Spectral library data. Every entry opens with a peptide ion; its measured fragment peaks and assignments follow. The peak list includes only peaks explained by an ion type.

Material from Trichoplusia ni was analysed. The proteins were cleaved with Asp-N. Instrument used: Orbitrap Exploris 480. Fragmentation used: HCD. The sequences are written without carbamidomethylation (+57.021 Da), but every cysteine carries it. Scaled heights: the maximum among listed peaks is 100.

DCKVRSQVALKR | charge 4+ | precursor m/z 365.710
	133.0432 <12.6%> [immonium C(cam)]
	175.1191 <71.5%> [y1]
	208.6523 <13.0%> [y3++]
	244.1713 <14.2%> [y4++]
	248.0701 <9.0%> [a2]
	276.0649 <16.4%> [b2]
	286.1876 <13.3%> [y2-NH3]
	303.2140 <74.9%> [y2]
	336.9530 <89.3%> [y11++++]
	337.2036 <57.8%> [y11++++ 13C]
	352.8930 <28.9%> [y9+++]
	361.4536 <15.7%> [prec-NH3++++]
	361.7039 <9.7%> [prec-NH3++++ 13C]
	395.5907 <29.9%> [y10+++]
	416.2979 <100.0%> [y3]
	429.2003 <15.5%> [b7-NH3++]
	437.7139 <32.3%> [b7++]
	448.9346 <35.3%> [y11+++]
	471.2648 <12.7%> [int(VRSQ)]
	479.3004 <10.0%> [y8++]
	487.2489 <12.4%> [b8++]
	487.3352 <72.9%> [y4]
	528.8358 <52.7%> [y9++]
	592.8823 <8.8%> [y10++]
Confidence: confident, 99%

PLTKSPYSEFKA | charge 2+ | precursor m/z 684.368
	120.0811 <44.6%> [immonium F]
	136.0758 <13.6%> [immonium Y]
	183.1493 <100.0%> [a2]
	201.1233 <10.0%> [y2-NH3]
	211.1445 <44.8%> [b2]
	218.1504 <36.9%> [y2]
	230.1502 <45.4%> [int(TK)]
	276.1713 <34.9%> [int(FK)]
	312.1928 <38.3%> [b3]
	365.2189 <17.0%> [y3]
	422.2763 <12.5%> [b4-H2O]
	440.2875 <11.8%> [b4]
	477.1989 <8.5%> [int(PYSE)]
	527.3205 <30.4%> [b5]
	579.3006 <13.1%> [y10++]
	624.2671 <15.0%> [int(PYSEF)]
	841.4081 <49.9%> [y7]
	928.4423 <56.6%> [y8]
	1003.5107 <19.6%> [b9]
	1056.5360 <23.5%> [y9]
	1132.5688 <14.3%> [b10-H2O]
	1150.5804 <18.9%> [b10]
	1157.5901 <57.6%> [y10]
	1270.6672 <18.7%> [y11]
Confidence: confident, 99%